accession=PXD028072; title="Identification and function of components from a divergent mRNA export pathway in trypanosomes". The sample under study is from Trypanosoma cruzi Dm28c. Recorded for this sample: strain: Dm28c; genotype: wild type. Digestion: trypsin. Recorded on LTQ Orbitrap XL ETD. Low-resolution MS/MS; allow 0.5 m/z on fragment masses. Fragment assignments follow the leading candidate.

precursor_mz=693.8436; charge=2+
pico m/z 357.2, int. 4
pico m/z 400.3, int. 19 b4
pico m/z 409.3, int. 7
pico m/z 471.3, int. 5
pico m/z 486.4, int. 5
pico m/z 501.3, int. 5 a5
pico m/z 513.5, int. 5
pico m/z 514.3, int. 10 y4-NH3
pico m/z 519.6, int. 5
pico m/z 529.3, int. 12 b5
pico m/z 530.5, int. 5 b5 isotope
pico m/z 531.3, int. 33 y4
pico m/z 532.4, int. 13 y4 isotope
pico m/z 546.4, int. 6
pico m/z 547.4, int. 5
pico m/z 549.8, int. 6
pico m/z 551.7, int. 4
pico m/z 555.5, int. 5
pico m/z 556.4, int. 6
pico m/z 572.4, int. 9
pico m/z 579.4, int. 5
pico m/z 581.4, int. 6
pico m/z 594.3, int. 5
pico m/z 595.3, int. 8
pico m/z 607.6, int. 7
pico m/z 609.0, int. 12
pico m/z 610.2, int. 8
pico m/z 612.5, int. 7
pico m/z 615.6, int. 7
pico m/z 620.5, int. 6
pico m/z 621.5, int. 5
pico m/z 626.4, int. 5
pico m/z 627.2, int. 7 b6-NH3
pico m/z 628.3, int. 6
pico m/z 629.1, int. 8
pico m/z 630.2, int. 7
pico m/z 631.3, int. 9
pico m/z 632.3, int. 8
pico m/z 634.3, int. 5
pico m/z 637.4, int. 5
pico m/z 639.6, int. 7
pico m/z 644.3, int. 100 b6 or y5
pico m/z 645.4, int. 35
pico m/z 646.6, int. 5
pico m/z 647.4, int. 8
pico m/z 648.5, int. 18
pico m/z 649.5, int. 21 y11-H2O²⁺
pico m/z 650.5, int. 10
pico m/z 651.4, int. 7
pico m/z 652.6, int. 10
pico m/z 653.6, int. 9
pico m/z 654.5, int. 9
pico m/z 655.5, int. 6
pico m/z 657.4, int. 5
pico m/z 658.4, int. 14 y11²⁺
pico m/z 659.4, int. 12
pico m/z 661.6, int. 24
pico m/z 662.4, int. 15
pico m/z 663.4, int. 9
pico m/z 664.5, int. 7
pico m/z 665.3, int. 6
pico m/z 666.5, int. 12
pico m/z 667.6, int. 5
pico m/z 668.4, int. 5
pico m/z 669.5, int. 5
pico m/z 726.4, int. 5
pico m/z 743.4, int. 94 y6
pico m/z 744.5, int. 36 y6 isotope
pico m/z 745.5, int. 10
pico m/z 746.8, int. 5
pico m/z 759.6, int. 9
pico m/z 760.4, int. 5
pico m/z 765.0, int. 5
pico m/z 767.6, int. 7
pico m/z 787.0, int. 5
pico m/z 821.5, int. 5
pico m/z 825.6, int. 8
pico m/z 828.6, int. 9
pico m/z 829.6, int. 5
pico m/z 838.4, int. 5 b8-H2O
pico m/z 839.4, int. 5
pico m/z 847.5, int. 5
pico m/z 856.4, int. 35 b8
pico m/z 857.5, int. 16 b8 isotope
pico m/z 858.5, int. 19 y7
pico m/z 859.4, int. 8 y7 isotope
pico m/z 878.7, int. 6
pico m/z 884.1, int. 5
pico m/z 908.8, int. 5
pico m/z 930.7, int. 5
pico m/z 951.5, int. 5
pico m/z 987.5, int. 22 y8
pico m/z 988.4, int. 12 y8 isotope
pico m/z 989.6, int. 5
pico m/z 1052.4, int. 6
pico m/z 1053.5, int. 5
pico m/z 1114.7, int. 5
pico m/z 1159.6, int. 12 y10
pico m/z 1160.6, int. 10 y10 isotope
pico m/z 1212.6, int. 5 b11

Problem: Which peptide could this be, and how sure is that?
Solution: ARGDEDVLPVC[Carbamidomethyl]R (firm)